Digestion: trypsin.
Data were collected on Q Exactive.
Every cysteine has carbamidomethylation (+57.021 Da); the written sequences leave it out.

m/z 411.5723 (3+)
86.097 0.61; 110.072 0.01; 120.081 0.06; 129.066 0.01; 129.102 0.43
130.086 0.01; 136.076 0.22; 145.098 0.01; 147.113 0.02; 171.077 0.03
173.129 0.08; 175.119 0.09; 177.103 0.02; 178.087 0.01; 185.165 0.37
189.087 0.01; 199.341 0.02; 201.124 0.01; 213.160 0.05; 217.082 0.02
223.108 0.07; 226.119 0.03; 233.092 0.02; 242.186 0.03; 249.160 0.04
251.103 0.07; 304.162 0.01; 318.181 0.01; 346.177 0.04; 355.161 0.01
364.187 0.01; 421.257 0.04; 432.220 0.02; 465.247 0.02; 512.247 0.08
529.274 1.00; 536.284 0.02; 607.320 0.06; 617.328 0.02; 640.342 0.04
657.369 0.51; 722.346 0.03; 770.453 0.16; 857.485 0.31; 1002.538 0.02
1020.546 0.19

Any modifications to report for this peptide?
Modifications to report: none.

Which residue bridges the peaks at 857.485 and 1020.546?
gap=163.061; residue=tyrosine (Y); residue mass=163.063

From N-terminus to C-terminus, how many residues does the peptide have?
Residue count: 10.

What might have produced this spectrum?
{"VIYSIKPQER": 0.99}

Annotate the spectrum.
175.119 = y1 +R, 304.162 = y2 +E, 432.220 = y3 +Q, 529.274 = y4 +P, 657.369 = y5 +K, 770.453 = y6 +I, 857.485 = y7 +S, 1020.546 = y8 +Y, 213.160 = b2 +VI, 512.247 = y4-NH3, 640.342 = y5-NH3, 1002.538 = y8-H2O, 185.165 = a2, 173.129 = internal-SI-CO, 201.124 = internal-SI, 223.108 = internal-YS-CO, 226.119 = internal-PQ, 233.092 = internal-YS-H2O, 242.186 = internal-IK, 251.103 = internal-YS, 346.177 = internal-IYS-H2O, 355.161 = internal-PQE, 364.187 = internal-IYS, 86.097 = imm(L/I), 136.076 = imm(Y)

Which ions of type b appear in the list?
b2.